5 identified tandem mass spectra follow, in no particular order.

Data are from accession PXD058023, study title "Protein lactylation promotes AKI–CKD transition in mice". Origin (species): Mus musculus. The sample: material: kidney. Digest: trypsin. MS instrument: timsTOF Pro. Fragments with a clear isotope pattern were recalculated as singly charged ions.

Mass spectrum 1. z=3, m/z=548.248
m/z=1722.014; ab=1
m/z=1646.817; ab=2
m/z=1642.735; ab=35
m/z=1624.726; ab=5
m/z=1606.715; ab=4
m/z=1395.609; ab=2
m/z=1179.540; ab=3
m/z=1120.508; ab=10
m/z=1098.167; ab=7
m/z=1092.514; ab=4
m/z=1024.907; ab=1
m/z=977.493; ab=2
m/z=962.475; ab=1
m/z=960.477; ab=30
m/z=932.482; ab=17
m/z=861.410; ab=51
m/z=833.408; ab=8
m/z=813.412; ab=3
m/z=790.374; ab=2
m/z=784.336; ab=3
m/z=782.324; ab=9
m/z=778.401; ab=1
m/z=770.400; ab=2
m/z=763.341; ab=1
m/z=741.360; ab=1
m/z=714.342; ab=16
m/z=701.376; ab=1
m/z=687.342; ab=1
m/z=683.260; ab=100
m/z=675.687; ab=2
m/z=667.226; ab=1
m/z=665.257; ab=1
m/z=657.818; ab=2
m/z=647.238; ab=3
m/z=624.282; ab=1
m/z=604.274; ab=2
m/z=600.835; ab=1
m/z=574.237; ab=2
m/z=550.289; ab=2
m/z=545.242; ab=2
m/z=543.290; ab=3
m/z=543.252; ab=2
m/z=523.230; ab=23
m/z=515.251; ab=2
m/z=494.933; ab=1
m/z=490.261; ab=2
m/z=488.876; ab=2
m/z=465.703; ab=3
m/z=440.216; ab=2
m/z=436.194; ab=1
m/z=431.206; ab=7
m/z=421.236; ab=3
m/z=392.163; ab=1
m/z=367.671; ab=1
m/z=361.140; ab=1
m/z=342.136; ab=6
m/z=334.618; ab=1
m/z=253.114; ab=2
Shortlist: {"VFHIGC[+57.0215]FVC[+57.0215]STC[+57.0215]R": "90%"}
Modifications: carbamidomethylation on C6, carbamidomethylation on C9 and carbamidomethylation on C12
Bonds covered: 5 of 12
Protein match: Thyroid receptor-interacting protein 6 (Trip6, Q9Z1Y4)
Protein positions: 303-315
Residues whose order the peaks leave open: V1-C6, T11-R13
Peak annotations:
253.114 y4-H2O++
342.136 y5++
431.206 b7++
436.194 y3
523.230 y4
604.274 b10++
665.257 y5-H2O
683.260 y5
714.342 b6
782.324 y6
833.408 a7
861.410 b7
932.482 a8
960.477 b8
1092.514 a9
1120.508 b9
1642.735 parent

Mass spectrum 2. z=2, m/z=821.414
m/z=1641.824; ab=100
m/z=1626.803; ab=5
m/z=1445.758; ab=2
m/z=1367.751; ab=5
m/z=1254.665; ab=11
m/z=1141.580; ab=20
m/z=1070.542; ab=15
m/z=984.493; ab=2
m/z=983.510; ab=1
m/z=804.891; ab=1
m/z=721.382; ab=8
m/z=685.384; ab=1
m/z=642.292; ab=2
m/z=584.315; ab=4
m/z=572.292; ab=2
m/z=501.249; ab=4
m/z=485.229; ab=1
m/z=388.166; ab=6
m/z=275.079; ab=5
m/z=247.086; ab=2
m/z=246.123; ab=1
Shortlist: {"NC[+57.0215]LLASYVHYVFR": "99%"}
Modifications: carbamidomethylation on C2
Bonds covered: 7 of 12
Protein match: Dedicator of cytokinesis protein 8 (Dock8, Q8C147)
Protein positions: 846-858
Residues whose order the peaks leave open: N1-C2, Y7-V8, Y10-R13
Peak annotations:
247.086 a2
275.079 b2
388.166 b3
501.249 b4
572.292 b5
584.315 y4
642.292 b6-NH3
721.382 y5
983.510 y7
1070.542 y8
1141.580 y9
1254.665 y10
1367.751 y11
1641.824 parent

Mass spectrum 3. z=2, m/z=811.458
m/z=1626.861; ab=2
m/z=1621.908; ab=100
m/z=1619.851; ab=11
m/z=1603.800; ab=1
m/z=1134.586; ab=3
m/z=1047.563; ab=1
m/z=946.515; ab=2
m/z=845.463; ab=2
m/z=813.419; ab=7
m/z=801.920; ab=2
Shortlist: {"KVFLSTTGGAWVISR": "90%"}
Modifications: none
Bonds covered: 4 of 14
Protein match: Flavin-containing monooxygenase 1 (Fmo1, P50285)
Protein positions: 209-223
Residues whose order the peaks leave open: K1-L4, G8-R15
Peak annotations:
845.463 y8
946.515 y9
1047.563 y10
1134.586 y11
1621.908 parent

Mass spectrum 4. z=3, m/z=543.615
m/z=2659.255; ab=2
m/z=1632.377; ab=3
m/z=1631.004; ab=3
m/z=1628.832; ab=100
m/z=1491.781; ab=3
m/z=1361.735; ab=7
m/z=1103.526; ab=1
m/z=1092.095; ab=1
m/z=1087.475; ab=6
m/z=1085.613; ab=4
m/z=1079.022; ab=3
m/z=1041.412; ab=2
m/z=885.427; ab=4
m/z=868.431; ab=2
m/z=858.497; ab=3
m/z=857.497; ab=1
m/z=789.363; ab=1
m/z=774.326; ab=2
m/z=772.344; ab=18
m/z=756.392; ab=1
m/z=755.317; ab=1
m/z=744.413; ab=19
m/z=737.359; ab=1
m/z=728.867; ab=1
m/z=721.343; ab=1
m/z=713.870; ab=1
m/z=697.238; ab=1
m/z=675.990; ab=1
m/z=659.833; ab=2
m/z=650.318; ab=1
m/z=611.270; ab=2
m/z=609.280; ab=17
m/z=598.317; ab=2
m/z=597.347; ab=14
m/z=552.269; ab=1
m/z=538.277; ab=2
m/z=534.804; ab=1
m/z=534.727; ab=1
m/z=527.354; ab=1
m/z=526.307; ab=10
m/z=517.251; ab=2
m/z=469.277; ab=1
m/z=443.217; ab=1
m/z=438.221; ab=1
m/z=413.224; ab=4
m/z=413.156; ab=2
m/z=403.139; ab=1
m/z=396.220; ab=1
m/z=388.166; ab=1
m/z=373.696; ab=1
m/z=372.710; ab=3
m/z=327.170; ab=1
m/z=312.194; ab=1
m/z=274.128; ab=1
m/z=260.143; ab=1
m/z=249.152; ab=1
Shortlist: {"HMSGPVYIFAITHR": "99%"}
Modifications: none
Bonds covered: 8 of 13
Protein match: TELO2-interacting protein 2 (Tti2, Q8BGV4)
Protein positions: 146-159
Residues whose order the peaks leave open: M2-G4, P5-V6, T12-R14
Peak annotations:
372.710 y6++
413.156 b4
413.224 y3
443.217 b8++
526.307 y4
552.269 b10++
597.347 y5
609.280 b6
744.413 y6
772.344 b7
857.497 y7
885.427 b8
1103.526 b10
1491.781 y13
1628.832 parent

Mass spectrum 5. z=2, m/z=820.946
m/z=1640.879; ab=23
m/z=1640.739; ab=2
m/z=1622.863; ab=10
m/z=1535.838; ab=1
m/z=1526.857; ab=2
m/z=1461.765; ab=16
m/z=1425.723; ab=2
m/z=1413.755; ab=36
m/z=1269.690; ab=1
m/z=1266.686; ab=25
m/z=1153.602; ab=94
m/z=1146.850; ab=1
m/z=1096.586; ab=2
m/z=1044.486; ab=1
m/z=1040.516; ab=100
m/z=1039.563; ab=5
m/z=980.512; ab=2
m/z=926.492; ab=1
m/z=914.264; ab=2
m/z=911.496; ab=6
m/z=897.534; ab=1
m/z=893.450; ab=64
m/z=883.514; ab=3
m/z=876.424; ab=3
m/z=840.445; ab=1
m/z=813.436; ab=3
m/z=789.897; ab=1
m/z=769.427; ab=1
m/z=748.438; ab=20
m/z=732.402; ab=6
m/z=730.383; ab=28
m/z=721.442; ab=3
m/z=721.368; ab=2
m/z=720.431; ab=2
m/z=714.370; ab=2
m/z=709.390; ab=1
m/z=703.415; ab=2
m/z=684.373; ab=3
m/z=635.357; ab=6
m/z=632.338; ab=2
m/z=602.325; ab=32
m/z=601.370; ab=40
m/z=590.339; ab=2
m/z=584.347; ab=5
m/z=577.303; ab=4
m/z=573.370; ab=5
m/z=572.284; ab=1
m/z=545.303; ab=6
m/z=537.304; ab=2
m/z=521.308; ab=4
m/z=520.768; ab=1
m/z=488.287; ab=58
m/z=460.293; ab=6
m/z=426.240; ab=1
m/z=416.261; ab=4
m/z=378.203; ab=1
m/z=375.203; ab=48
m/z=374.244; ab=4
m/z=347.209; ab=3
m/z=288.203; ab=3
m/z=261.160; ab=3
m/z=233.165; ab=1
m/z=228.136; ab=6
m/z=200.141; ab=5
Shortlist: {"NIFIIFYQGEQLR": "99%"}
Modifications: none
Bonds covered: 10 of 12
Protein match: V-type proton ATPase 116 kDa subunit a 4 (Atp6v0a4, Q920R6)
Protein positions: 220-232
Residues whose order the peaks leave open: N1-I2, L12-R13
Peak annotations:
200.141 a2
228.136 b2
233.165 internal IF-CO
261.160 internal IF
288.203 y2
347.209 a3
374.244 internal IFI
375.203 b3
416.261 y3
460.293 a4
488.287 b4
520.768 y8++
537.304 internal IIFY
545.303 y4
577.303 y9++
584.347 b5-NH3
601.370 b5
602.325 y5
730.383 y6
748.438 b6
876.424 y7-NH3
883.514 a7
893.450 y7
911.496 b7
1039.563 b8
1040.516 y8
1096.586 b9
1153.602 y9
1266.686 y10
1413.755 y11
1640.879 parent